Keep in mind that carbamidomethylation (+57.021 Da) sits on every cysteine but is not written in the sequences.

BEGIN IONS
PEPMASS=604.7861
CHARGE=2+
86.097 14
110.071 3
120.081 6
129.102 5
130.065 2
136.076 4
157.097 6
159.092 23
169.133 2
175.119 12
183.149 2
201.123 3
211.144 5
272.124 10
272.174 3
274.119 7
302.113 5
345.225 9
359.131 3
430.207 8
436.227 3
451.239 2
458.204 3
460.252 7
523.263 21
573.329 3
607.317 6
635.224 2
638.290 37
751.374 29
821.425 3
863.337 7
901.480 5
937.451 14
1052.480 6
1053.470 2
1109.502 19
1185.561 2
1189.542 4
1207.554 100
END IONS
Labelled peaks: 86.097: imm L/I; 120.081: imm F; 129.102: a2; 157.097: b2; 159.092: imm W; 175.119: y1; 272.124: b3; 274.119: internal DW-CO; 302.113: internal DW; 430.207: a4; 436.227: y3; 458.204: b4; 523.263: y4; 638.290: y5; 751.374: y6; 937.451: y7; 1052.480: y8; 1109.502: y9
Peptide call: VGDWLDSFNR - 99%
Modifications: none
Chemical formula: C54H77N15O17
Bonds covered: 8 of 9
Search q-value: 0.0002
Source protein: Uncharacterized protein (SMACR_06833, A0A8S8ZMR1)
Position in protein: 4-13
Organism: Sordaria macrospora

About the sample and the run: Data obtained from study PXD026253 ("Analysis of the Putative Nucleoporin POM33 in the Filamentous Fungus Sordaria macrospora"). The material is from Sordaria macrospora. Experimental condition: material: mycelium; medium: biomalt maize medium (BMM), liquid; time: 3 days growth; extract: anti-TagRFP-T pulldown, in-gel tryptic digest. Protease used: trypsin. Mass spectrometer used: Q Exactive HF. Where isotope peaks gave a fragment's charge, it was converted to its singly charged m/z.